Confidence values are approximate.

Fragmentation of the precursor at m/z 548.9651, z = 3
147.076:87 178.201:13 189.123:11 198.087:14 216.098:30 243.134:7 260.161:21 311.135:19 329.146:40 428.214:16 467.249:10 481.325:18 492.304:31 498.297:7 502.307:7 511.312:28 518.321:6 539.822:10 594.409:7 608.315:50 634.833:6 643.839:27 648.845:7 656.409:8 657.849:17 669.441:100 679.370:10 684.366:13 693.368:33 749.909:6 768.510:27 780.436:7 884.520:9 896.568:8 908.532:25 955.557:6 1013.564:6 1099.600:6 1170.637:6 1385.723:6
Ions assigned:
| m/z | ion |
|---|---|
| 147.076 | y1 |
| 198.087 | b3-H2O |
| 216.098 | b3 |
| 243.134 | y2-NH3 |
| 260.161 | y2 |
| 608.315 | b12^2 |
| 648.845 | b13-H2O^2 |
| 656.409 | b7 |
| 657.849 | b13^2 |
| 684.366 | b14-H2O^2 |
| 693.368 | b14^2 |
| 749.909 | b15^2 |
| 884.520 | b9 |
| 1013.564 | b10 |
| 1385.723 | b14 |
Putative IDs:
  GSAAKKIDLESDVALQ | 99%
Modified residues: none; Chemical formula: C70H121N19O26; Monoisotopic mass: 1643.8730 Da; Precursor error: +0.3 ppm; Share of listed intensity explained: 41%; Cleavages seen: 8 of 15; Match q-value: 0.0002; Order not shown by the fragments: G1-A3, A4-I7, D8-L9, S11-D12

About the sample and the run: The biological material was derived from Physcomitrium patens. Recorded for this sample: material: gametophore; extract: endogenous peptides. The samples were not digested with a protease. The mass spectrometer used was Q Exactive HF, with HCD as the fragmentation method.